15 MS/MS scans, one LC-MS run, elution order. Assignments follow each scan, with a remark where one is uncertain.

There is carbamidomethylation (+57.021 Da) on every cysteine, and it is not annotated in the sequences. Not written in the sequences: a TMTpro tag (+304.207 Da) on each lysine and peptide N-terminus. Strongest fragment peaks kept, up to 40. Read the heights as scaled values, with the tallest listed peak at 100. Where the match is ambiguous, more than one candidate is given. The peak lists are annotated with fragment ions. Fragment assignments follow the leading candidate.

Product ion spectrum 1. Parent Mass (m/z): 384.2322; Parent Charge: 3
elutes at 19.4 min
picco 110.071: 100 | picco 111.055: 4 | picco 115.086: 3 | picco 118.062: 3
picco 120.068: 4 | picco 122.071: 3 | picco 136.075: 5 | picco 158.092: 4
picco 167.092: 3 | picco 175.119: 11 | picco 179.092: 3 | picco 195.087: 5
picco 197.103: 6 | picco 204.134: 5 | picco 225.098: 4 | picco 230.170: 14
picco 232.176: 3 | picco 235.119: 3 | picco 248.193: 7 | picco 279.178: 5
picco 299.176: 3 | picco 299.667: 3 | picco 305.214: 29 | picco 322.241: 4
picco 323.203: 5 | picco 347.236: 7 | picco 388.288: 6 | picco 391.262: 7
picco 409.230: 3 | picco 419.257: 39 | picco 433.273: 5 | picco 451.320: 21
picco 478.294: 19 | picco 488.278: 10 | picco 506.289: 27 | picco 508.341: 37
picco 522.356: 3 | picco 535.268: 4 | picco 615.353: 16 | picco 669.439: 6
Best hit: unidentified
Precursor neutral mass: 1149.675 Da

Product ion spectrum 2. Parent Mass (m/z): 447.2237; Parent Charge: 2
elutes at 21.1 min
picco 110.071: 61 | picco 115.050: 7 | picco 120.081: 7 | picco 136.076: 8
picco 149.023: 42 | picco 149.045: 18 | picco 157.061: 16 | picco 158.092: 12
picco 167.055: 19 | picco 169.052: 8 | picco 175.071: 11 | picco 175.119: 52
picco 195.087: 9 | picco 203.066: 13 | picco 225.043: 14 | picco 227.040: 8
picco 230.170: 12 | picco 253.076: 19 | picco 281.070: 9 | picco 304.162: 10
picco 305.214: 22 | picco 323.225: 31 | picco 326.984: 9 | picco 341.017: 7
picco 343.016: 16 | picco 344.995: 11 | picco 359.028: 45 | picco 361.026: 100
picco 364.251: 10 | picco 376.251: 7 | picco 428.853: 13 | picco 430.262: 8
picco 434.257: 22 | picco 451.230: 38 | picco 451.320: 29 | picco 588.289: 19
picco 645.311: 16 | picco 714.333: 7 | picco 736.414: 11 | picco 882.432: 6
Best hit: none found
Precursor neutral mass: 892.433 Da

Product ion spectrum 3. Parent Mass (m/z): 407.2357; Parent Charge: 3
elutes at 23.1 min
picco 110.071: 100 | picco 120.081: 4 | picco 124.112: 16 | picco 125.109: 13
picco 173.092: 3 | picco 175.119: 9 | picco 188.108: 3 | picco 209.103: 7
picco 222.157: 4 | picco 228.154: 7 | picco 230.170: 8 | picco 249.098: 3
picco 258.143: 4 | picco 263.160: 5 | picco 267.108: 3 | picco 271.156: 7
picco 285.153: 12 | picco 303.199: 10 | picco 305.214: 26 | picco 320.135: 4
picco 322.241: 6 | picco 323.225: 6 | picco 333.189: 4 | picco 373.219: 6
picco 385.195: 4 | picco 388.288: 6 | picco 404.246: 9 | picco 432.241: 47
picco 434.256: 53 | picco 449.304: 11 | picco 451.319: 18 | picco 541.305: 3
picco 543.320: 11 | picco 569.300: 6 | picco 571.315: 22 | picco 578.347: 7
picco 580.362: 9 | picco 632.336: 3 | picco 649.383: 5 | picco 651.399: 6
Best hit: not identified
Precursor neutral mass: 1218.685 Da

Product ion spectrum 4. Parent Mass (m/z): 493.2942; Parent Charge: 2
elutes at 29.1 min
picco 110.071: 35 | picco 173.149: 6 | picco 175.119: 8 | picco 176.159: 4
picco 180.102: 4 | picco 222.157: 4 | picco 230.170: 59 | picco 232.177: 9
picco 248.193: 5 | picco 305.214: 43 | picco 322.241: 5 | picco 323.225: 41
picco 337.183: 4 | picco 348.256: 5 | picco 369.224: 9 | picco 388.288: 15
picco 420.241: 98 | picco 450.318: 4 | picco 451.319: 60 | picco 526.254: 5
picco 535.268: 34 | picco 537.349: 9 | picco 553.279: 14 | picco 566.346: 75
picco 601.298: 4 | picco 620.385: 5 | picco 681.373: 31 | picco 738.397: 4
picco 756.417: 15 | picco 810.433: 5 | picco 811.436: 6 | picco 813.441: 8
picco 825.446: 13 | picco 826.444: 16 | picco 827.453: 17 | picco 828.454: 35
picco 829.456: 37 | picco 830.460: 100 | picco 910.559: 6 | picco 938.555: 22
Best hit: unidentified
Precursor neutral mass: 984.574 Da

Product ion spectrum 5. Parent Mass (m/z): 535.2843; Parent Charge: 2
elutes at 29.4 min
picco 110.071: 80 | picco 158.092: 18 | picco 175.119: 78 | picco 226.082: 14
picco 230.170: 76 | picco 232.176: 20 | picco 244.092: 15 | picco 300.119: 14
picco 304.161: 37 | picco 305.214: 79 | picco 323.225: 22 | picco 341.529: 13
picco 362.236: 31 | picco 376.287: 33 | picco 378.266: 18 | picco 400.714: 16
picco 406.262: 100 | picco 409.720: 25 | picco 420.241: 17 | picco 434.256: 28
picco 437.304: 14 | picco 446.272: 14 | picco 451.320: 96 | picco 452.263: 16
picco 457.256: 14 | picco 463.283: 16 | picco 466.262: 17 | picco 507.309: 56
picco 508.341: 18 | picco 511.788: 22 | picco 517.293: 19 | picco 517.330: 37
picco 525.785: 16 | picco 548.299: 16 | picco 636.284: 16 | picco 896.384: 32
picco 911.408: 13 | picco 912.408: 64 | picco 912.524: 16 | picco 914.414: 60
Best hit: no reliable match
Precursor neutral mass: 1068.554 Da

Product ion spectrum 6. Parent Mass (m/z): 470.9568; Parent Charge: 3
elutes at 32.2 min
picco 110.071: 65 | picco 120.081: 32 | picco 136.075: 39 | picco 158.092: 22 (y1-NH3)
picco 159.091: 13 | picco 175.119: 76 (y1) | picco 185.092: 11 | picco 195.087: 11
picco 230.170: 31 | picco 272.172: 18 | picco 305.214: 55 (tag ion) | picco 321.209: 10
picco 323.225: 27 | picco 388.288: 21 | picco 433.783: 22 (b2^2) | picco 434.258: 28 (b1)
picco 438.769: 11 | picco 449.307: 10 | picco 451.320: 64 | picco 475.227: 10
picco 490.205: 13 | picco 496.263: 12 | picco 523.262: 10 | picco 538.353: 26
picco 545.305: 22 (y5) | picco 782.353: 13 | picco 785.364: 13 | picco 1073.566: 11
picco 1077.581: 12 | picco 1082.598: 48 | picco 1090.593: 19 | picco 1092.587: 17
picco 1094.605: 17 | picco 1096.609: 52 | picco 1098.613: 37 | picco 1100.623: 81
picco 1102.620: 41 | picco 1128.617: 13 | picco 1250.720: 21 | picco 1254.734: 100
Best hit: EKPVSSR - very weak, 25%
Precursor neutral mass: 1409.849 Da

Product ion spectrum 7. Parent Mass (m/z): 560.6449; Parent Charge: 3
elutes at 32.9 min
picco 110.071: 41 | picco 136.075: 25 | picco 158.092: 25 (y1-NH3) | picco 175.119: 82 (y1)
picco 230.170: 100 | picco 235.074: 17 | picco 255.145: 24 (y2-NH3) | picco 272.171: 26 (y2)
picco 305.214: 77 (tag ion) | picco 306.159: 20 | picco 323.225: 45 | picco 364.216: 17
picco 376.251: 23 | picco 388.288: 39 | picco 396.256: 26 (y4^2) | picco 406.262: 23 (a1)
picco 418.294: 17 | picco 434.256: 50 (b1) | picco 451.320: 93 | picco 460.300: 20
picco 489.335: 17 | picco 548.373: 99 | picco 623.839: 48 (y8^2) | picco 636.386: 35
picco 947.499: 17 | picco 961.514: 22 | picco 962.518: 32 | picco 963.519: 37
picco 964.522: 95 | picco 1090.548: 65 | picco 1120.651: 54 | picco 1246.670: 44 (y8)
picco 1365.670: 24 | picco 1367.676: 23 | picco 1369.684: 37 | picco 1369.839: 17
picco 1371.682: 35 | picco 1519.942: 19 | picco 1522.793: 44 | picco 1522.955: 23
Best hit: EPNEDSKPR - moderate, 75%
Precursor neutral mass: 1678.913 Da

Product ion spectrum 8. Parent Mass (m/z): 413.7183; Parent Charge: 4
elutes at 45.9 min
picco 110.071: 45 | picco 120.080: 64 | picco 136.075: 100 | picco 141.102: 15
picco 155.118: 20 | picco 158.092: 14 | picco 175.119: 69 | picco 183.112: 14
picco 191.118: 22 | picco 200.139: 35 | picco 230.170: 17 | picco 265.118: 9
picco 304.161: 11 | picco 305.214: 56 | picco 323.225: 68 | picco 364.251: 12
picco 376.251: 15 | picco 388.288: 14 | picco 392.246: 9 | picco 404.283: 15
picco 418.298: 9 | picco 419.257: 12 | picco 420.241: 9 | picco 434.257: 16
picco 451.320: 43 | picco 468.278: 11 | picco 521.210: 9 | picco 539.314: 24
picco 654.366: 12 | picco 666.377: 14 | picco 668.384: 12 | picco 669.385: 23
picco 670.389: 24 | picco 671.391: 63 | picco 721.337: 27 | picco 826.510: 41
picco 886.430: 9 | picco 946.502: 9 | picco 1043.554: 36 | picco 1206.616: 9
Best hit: unknown
Precursor neutral mass: 1650.844 Da

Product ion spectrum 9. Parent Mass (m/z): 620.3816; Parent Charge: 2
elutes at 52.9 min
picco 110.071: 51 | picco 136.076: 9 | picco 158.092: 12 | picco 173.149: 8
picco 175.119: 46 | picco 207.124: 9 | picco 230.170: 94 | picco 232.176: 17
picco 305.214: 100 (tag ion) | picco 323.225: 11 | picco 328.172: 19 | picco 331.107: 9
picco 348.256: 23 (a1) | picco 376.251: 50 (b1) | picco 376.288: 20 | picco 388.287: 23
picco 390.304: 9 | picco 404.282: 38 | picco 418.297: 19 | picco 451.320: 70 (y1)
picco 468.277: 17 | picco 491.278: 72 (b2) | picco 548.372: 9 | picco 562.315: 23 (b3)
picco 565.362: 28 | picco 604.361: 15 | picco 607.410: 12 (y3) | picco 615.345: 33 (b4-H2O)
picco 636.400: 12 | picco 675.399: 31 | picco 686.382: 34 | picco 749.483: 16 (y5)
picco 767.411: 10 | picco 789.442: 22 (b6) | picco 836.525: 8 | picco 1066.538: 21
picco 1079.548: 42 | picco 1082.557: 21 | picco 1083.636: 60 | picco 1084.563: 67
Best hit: ADAAVGK - weak, 40%
Precursor neutral mass: 1238.749 Da

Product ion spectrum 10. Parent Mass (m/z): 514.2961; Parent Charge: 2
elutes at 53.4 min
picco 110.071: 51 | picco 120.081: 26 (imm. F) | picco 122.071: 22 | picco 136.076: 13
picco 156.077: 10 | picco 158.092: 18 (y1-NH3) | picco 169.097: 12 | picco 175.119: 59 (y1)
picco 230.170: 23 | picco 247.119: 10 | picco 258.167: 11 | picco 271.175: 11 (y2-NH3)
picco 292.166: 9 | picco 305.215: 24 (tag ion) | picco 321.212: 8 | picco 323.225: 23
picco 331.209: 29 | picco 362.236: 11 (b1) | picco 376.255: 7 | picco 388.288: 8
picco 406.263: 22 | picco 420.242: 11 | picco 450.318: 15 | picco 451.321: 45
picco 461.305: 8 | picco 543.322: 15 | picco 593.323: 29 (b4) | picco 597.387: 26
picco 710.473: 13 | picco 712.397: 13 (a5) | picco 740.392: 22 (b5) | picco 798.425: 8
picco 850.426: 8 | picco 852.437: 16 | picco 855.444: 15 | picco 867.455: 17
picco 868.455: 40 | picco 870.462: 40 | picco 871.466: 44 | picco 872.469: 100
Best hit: GSSGFLR - moderate, 70%
Precursor neutral mass: 1026.578 Da

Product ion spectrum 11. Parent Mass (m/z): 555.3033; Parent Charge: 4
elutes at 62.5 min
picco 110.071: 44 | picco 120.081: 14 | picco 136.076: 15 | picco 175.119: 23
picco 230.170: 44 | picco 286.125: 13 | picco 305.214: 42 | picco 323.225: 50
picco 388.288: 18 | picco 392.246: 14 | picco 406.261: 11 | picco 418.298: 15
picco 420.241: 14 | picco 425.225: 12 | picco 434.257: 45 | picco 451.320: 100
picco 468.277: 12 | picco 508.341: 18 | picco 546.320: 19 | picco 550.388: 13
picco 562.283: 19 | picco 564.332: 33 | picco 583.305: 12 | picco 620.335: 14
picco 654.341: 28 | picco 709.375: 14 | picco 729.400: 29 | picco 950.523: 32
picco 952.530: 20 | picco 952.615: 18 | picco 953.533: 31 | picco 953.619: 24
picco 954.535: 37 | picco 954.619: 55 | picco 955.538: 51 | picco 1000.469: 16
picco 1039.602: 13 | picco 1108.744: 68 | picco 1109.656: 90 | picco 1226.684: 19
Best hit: unknown
Precursor neutral mass: 2217.184 Da

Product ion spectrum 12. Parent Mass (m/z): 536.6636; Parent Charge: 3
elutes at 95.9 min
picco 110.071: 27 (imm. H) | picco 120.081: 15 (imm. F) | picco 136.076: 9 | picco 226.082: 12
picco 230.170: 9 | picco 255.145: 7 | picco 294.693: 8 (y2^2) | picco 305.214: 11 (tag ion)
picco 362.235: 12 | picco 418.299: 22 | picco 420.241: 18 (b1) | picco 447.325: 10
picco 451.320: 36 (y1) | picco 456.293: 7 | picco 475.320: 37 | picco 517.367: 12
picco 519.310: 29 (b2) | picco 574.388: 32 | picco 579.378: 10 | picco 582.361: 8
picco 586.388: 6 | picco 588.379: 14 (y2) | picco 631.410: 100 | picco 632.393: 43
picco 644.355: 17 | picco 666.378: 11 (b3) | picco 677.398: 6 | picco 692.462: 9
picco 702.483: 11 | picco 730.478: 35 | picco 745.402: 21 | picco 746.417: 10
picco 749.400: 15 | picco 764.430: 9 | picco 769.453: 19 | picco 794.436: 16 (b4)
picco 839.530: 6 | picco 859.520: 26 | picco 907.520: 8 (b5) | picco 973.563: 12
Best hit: DVFQLIHK - strong, 95%
Formula: C63[13C]14H124N14[15N]4O18
Theoretical neutral mass: 1606.9692 Da
Error: -0.1 ppm
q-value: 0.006
Source protein: Vacuolar protein sorting-associated protein 41 homolog (Vps41, Q5KU39)
Precursor neutral mass: 1606.969 Da
Probably co-isolated: DVLHFLQK/3 at m/z 536.66, with 579.378: y2 | 632.393: b3 | 692.462: y3 | 769.453: b4 | 839.530: y4

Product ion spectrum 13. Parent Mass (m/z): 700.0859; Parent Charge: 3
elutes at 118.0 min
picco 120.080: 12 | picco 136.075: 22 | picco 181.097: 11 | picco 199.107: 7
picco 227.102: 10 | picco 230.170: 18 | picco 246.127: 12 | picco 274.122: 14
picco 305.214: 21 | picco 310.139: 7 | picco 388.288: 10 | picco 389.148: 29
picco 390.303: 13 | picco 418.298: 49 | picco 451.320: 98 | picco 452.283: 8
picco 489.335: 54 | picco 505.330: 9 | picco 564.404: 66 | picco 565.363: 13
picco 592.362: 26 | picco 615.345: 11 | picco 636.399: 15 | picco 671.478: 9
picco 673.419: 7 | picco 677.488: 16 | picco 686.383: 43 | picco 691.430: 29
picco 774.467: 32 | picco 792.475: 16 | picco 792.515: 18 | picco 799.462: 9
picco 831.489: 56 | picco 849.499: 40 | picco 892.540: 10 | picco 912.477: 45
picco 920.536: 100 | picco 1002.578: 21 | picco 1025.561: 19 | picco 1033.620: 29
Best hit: unknown
Precursor neutral mass: 2097.236 Da

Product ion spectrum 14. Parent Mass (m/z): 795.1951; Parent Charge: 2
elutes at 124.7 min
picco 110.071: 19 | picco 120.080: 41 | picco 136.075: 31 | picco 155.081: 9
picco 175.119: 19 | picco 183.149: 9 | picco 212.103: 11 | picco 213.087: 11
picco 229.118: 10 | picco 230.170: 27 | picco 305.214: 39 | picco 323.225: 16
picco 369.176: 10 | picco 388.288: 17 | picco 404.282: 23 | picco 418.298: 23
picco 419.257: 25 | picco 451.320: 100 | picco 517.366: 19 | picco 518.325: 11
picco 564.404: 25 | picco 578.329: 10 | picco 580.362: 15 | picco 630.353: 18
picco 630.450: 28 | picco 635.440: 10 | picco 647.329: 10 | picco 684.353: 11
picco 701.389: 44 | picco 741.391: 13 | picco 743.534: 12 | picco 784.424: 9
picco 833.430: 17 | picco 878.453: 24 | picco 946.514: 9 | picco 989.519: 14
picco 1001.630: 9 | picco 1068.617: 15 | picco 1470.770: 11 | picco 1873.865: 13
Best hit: unidentified
Precursor neutral mass: 1588.376 Da

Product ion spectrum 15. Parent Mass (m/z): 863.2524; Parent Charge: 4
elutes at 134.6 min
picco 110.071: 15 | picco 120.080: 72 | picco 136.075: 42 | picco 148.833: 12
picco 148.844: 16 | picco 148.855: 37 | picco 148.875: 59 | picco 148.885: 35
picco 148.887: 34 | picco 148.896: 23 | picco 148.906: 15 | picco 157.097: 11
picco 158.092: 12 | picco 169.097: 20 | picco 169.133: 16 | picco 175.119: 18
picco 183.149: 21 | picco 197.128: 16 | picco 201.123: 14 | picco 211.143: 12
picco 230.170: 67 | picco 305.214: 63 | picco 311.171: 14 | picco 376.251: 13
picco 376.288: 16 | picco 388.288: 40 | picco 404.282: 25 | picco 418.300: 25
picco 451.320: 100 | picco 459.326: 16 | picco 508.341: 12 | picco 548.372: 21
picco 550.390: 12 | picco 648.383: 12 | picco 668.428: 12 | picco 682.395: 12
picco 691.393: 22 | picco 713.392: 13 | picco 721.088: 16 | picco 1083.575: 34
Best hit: unknown
Precursor neutral mass: 3448.980 Da

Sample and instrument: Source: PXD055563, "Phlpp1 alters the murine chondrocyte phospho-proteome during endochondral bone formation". Sample from Mus musculus. The sample: material: chondrocytes; extract: total protein (unenriched); fraction: 06. The digestion used trypsin. Source instrument: Orbitrap Fusion Lumos.